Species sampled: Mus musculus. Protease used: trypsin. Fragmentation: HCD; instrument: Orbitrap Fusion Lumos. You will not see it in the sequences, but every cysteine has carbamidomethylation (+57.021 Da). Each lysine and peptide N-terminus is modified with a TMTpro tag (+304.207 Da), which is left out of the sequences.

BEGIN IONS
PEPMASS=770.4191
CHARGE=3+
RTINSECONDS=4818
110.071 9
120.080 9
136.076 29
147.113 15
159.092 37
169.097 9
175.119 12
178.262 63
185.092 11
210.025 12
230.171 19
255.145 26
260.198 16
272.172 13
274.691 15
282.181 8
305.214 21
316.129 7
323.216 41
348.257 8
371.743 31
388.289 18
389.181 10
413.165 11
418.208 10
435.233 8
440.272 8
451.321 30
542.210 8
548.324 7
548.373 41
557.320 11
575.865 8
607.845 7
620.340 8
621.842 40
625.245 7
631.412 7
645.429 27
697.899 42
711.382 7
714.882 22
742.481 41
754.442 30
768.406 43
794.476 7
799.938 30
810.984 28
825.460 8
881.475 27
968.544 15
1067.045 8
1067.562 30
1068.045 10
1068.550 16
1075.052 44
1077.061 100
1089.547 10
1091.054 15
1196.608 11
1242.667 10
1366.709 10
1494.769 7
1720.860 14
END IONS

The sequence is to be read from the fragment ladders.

Precursor (3+) at m/z 770.4191: neutral mass 2308.235 Da.

Stepping through the y ions from the C-terminus, beginning from water plus a proton (19.018):
y1 175.119: +156.101 = R
y2 272.172: +97.053 = P
y3 435.233: +163.061 = Y
y4 548.324: +113.091 = L/I
y5 711.382: +163.058 = Y
y6 768.406: +57.024 = G
y7 881.475: +113.069 = L/I
y8 1067.562: +186.087 = W
y9 1196.608: +129.046 = E
y11 1366.709: +170.101 = possibly A + V, or G + L/I
y12 1494.769: +128.060 = Q
y14 1720.860: +226.091 = possibly E + P
Whole peptide (MH+) minus the last y ion: 588.38 = possibly Q + R, after taking off the terminal +304.21

These steps get as far as [588.38][226.091]Q[170.101]EWLGYLYPR, leaving the gaps open. Any L could be I.

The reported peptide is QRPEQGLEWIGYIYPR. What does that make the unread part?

[TMTpro]-QR accounts for the 588.38 gap (calc. 588.367).
PE accounts for the 226.091 gap (calc. 226.095).
GL accounts for the 170.101 gap (calc. 170.106).
The peptide's calculated mass is 2308.229 Da.

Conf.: confident, 99%
Assigned peaks: [(136.076, "immonium Y"), (159.092, "immonium W"), (175.119, "y1"), (255.145, "y2-NH3"), (272.172, "y2"), (305.214, "whole tag"), (418.208, "y3-NH3"), (435.233, "y3"), (548.324, "y4"), (557.320, "b7 2+"), (621.842, "b8 2+"), (711.382, "y5"), (714.882, "b9 2+"), (768.406, "y6"), (799.938, "b11 2+"), (881.475, "y7"), (1067.562, "y8"), (1068.045, "b15 2+"), (1068.550, "b15 2+ 13C"), (1196.608, "y9"), (1242.667, "b8"), (1366.709, "y11"), (1494.769, "y12"), (1720.860, "y14")]